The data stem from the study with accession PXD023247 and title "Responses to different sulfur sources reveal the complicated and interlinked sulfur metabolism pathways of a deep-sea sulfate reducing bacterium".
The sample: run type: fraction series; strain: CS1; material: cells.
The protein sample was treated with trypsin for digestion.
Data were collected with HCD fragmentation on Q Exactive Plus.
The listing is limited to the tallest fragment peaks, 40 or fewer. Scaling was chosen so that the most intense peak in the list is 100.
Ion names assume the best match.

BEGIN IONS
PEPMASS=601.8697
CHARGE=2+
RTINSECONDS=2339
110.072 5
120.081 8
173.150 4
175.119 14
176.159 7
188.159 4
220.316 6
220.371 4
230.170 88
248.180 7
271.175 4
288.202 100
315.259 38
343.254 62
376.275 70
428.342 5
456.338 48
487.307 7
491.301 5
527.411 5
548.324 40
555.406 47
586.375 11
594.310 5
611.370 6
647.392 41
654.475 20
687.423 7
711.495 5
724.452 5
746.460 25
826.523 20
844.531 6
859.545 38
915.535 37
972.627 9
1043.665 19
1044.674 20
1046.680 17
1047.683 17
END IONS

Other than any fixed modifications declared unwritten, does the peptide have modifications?
Yes. Reportable: a TMT 6/10/11-plex tag on the N-terminus.

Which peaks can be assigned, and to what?
175.119  y1
230.170  tag ion
271.175  y2-NH3
288.202  y2
487.307  b3
586.375  b4
687.423  b5
915.535  b7

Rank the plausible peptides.
(+229.16)-GSLVTIDLR
Match confidence: 99%

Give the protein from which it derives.
Exopolyphosphatase (DQK91_06970, A0A6P1ZKI2), residues 205 to 213.

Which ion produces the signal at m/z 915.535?
m/z 915.535 is assigned as b7, that is, the first 7 residues (GSLVTID), charge 1+.

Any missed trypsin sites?
Zero.

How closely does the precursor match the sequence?
Theoretical m/z = 601.8689, thus error = +1.3 ppm.